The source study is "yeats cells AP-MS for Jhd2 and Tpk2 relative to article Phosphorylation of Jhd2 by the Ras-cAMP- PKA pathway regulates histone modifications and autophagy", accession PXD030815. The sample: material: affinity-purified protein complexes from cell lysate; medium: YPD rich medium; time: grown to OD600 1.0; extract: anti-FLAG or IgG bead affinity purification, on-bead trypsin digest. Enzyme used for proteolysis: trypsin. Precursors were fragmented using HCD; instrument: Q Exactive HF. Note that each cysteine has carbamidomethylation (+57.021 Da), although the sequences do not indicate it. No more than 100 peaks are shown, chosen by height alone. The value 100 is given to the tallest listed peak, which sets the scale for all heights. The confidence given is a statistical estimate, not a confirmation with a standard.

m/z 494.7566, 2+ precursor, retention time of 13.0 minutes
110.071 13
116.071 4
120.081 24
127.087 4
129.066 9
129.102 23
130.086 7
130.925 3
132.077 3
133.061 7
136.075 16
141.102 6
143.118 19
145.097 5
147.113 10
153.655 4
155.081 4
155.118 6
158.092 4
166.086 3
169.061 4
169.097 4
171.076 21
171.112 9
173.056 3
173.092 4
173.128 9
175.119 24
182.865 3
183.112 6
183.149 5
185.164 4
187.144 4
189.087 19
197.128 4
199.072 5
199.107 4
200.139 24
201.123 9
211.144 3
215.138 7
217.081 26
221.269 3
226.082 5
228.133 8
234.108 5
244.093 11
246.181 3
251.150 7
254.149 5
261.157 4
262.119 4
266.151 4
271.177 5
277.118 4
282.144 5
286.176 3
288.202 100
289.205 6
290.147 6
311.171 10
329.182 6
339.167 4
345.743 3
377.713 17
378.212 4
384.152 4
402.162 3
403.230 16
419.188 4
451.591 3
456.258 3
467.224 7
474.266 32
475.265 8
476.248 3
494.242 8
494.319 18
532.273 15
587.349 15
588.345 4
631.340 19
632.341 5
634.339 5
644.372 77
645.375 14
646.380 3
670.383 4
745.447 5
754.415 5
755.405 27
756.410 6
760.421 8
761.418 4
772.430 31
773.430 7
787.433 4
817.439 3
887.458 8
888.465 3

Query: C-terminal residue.
R (arginine).

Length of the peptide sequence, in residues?
It contains 9 residues.

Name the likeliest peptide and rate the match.
* TDQGLADLR (99%)

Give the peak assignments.
GL-CO internal	143.118
y1-NH3	158.092
GL internal	171.112
y1	175.119
a2	189.087
b2-H2O	199.072
b2	217.081
DQ internal	244.093
y2-NH3	271.177
y2	288.202
y2 isotope	289.205
y7-H2O++	377.713
y7-H2O++ isotope	378.212
b4-H2O	384.152
b4	402.162
y3	403.230
y4-H2O	456.258
y4	474.266
y4 isotope	475.265
y5	587.349
y6	644.372
y6 isotope	645.375
y6 2nd isotope	646.380
y7-H2O	754.415
y7-NH3	755.405
y7-NH3 isotope	756.410
y7	772.430
y7 isotope	773.430
y8	887.458
y8 isotope	888.465

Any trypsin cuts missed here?
None were missed.

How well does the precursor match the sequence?
Error +0.1 ppm vs. calculated m/z 494.7565.

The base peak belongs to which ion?
m/z 288.202 corresponds to y2, i.e. the last 2 residues (LR), charge 1+.

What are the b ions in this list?
b2 and b4.